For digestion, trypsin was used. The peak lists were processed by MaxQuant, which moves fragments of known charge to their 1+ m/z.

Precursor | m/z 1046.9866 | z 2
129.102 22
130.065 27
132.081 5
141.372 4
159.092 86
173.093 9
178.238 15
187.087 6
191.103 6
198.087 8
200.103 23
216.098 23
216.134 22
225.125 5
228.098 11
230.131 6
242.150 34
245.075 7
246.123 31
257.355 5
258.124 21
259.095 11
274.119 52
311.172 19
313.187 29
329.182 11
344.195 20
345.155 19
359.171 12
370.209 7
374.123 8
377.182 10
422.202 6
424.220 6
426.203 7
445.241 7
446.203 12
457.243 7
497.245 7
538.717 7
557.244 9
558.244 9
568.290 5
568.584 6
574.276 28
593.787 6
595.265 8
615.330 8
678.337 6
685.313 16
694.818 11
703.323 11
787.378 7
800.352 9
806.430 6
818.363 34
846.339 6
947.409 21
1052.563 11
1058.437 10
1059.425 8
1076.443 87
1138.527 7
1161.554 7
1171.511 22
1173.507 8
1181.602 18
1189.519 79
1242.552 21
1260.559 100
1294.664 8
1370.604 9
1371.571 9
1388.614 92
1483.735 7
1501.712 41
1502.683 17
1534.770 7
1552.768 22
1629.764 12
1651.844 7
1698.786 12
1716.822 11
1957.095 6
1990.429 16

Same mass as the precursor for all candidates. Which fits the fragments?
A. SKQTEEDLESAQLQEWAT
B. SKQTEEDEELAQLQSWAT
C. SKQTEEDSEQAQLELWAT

Select B (SKQTEEDEELAQLQSWAT). Matching the b and y ions to the spectrum gives 9 for A, 19 for B and 9 for C.

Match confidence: 0.99
Annotation: 1260.559 b11, 1388.614 b12, 1076.443 b9, 159.092 immonium W, 1189.519 b10, 274.119 internal SW, 1501.712 b13, 818.363 b7, 242.150 internal QL, 246.123 internal SW-CO, 313.187 internal LAQ, 574.276 b5, 216.098 internal QS, 200.103 internal AQ, 216.134 b2, 1171.511 b10-H2O, 258.124 internal WA, 1242.552 b11-H2O, 947.409 b8, 344.195 b3, 311.172 internal LQS-H2O, 345.155 internal SWA, 1502.683 y13-NH3, 685.313 b6-H2O, 359.171 y3-H2O, 446.203 y4-H2O, 1698.786 b15-H2O, 1629.764 b14, 703.323 b6, 694.818 b12++, 1716.822 b15, 259.095 internal EE, 329.182 internal LQS, 1058.437 b9-H2O, 377.182 y3, 1370.604 b12-H2O, 173.093 y2-H2O, 800.352 b7-H2O, 1371.571 b12-NH3, 1059.425 b9-NH3, 198.087 internal QS-H2O, 595.265 b10++, 245.075 internal ED, 445.241 b4, 370.209 internal QLQ, 538.717 b9++, 457.243 internal QLQS, 230.131 internal WA-CO, 191.103 y2